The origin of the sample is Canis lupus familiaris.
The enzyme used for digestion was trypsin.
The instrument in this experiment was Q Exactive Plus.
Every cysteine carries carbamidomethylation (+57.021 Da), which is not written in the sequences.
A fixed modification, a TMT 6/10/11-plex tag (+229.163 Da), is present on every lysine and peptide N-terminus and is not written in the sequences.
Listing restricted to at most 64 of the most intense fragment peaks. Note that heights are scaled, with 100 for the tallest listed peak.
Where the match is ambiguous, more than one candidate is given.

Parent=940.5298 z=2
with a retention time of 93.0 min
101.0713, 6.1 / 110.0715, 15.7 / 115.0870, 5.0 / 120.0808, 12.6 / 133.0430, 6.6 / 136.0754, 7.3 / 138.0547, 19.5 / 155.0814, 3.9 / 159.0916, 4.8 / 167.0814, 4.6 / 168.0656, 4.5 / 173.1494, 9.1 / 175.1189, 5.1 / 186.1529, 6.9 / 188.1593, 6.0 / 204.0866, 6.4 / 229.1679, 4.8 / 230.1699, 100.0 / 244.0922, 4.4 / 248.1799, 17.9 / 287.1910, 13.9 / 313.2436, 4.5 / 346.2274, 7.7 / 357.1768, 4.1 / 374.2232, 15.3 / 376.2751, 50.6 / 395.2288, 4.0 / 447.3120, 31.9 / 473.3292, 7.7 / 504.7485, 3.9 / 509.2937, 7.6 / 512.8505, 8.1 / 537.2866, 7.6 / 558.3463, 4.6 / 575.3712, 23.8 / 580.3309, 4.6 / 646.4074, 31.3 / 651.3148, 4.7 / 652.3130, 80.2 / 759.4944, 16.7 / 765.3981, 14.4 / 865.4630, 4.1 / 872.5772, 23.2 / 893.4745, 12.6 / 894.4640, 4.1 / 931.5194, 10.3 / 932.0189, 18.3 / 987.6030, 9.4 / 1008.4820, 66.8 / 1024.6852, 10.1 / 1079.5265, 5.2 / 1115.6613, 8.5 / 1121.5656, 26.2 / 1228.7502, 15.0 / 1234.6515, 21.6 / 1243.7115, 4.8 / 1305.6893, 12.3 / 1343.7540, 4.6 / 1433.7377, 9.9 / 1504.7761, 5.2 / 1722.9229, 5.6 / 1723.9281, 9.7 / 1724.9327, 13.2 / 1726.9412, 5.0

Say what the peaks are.
y1 at 376.2751, y2 at 447.3120, y3 at 575.3712, y4 at 646.4074, y5 at 759.4944, y6 at 872.5772, y7 at 987.6030, y8 at 1115.6613, y9 at 1228.7502, b1 at 287.1910, b2 at 374.2232, b3 at 537.2866, b4 at 652.3130, b5 at 765.3981, b7 at 1008.4820, b8 at 1121.5656, b9 at 1234.6515, b10 at 1305.6893, b11 at 1433.7377, b12 at 1504.7761, y3-NH3 at 558.3463, a2 at 346.2274, a3 at 509.2937, p-H2O²⁺ at 931.5194, p-NH3²⁺ at 932.0189, internal QD at 244.0922, internal DLQ at 357.1768, imm Q at 101.0713, imm Y at 136.0754, tag ion at 230.1699

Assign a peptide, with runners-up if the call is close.
1. GSYDLQDLLAQAK [99%]

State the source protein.
Angiotensinogen (AGT, A0A8C0NFU3), residues 441 to 453.